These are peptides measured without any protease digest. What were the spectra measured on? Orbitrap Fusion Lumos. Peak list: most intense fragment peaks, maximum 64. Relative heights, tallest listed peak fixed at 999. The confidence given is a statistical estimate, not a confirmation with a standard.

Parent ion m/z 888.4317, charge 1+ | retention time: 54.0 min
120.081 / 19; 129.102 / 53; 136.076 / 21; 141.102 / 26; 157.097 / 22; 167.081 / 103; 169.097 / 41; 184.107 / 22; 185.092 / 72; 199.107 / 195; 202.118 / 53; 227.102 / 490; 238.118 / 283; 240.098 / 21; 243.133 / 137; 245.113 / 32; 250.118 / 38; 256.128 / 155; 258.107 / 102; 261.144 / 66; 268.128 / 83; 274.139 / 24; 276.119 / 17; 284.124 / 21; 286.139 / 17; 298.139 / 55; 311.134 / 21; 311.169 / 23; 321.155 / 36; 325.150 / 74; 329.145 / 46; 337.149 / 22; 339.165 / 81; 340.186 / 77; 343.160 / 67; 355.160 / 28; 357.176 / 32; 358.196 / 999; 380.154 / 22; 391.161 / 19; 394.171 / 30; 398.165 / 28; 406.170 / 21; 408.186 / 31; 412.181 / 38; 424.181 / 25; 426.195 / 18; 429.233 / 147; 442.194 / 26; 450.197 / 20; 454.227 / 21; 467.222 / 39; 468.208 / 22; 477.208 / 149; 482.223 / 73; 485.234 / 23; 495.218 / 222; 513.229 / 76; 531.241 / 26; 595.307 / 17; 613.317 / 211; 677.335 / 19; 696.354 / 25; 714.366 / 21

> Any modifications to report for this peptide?
None to report.

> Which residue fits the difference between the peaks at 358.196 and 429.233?
They sit 71.037 apart, and that matches alanine (A) (residue mass 71.037).

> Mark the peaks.
358.196 y3, 238.118 int PSA-H2O, 613.317 y6, 256.128 int PSA, 429.233 y4, 243.133 y2-H2O, 268.128 int STP-H2O, 340.186 y3-H2O, 513.229 b6-H2O, 482.223 int PSAPE, 261.144 y2, 298.139 int APE, 357.176 int TPSA, 355.160 b4-H2O, 531.241 b6, 442.194 b5-H2O, 696.354 y7-H2O, 714.366 y7, 276.119 b3, 286.139 int STP, 595.307 y6-H2O

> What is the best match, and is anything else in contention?
1. SSTPSAPEL, 0.99